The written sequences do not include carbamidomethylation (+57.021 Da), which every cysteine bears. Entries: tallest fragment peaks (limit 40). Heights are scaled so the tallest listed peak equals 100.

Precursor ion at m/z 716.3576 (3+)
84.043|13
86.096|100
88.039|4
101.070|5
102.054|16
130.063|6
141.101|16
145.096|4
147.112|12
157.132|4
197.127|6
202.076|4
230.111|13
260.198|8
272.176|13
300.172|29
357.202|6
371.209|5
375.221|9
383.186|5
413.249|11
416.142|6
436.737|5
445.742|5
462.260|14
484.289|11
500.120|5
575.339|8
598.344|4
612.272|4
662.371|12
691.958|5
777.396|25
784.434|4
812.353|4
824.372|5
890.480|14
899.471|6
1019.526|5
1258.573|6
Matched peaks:
84.043	immonium E-H2O
86.096	immonium L/I
88.039	immonium D
101.070	immonium Q
102.054	immonium E
147.112	y1
230.111	internal-TQ
260.198	y2
272.176	a2
300.172	b2
371.209	internal-WLA
375.221	y3
413.249	b3
416.142	internal-ADND
436.737	y8-H2O 2+
445.742	y8 2+
462.260	y4
484.289	b4
575.339	y5
662.371	y6
777.396	y7
784.434	b7
890.480	y8
899.471	b8
1019.526	y9
Best candidate: LWLATQADNDEIDSLSDLK (prob. 99%)
Mods: none
Molecular formula: C93H147N23O35
Calculated mass: 2146.0430 Da
Error: +3.7 ppm
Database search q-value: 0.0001

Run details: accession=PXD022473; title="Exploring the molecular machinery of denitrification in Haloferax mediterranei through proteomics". Sample: Haloferax mediterranei ATCC 33500. The study characterises the membrane proteome of the haloarchaeon Haloferax mediterranei grown anaerobically with nitrate (denitrifying conditions). Membranes were solubilised with Triton X-100 into micelles, which were enriched for denitrification enzymes by two anion-exchange chromatography steps, and the crude extract and eluates were analysed by LC-MS/MS. Experimental condition: strain: R-4 (ATCC 33500); material: membrane fraction (detergent micelles); genotype: wild type; treatment: anaerobic with 50 mM nitrate (denitrifying); time: 6 days anaerobic incubation; medium: 20% salt water with 0.5% yeast extract; extract: Triton X-100 solubilised membrane proteins; method: reversed-phase peptide LC, positive ESI QTOF, Auto MS/MS. Proteolysis was carried out with trypsin. MS2 fragmentation method: CID.